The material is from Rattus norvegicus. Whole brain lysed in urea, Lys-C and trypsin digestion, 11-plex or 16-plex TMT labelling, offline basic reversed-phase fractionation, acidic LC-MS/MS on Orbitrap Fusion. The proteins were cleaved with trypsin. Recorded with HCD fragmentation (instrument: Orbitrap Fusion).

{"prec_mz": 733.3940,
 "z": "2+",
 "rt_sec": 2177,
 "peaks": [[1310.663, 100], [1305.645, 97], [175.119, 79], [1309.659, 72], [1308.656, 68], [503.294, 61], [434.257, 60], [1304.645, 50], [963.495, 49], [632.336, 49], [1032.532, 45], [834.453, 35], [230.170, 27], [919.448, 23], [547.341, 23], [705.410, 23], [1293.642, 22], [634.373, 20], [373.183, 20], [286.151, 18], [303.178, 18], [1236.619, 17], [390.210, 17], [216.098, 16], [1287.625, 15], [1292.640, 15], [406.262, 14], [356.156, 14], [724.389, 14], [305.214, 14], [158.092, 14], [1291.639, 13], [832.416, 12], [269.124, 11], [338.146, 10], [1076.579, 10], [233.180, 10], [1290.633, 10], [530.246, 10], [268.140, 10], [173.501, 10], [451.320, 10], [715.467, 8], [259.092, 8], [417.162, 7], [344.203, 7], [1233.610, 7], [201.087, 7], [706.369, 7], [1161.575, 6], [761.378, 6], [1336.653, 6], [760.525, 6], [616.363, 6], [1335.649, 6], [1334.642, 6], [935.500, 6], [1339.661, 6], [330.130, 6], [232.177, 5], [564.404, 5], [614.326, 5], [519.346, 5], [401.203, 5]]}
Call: [TMTpro]-ELSAEELSQR
How sure: 99%
Not ruled out: nothing close
PTMs: a TMTpro tag on the N-terminus | Monoisotopic mass: 1464.7745 Da | Error: -0.7 ppm | Bonds covered: 9 of 9 | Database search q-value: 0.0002 | Measured neutral mass: 1464.773 Da
Peak assignments:
ion	m/z
y1	175.119
y2	303.178
y3	390.210
y4	503.294
y5	632.336
y6	761.378
y7	832.416
y8	919.448
y9	1032.532
b1	434.257
b2	547.341
b3	634.373
b4	705.410
b5	834.453
b6	963.495
b7	1076.579
y1-NH3	158.092
y2-NH3	286.151
y3-NH3	373.183
y5-H2O	614.326
b3-H2O	616.363
a1	406.262
a2	519.346
a6	935.500
precursor-H2O++	724.389
internal AE	201.087
internal SQ	216.098
internal EE	259.092
internal AEE	330.130
internal LSAE	401.203
internal SAEE	417.162
intact tag	305.214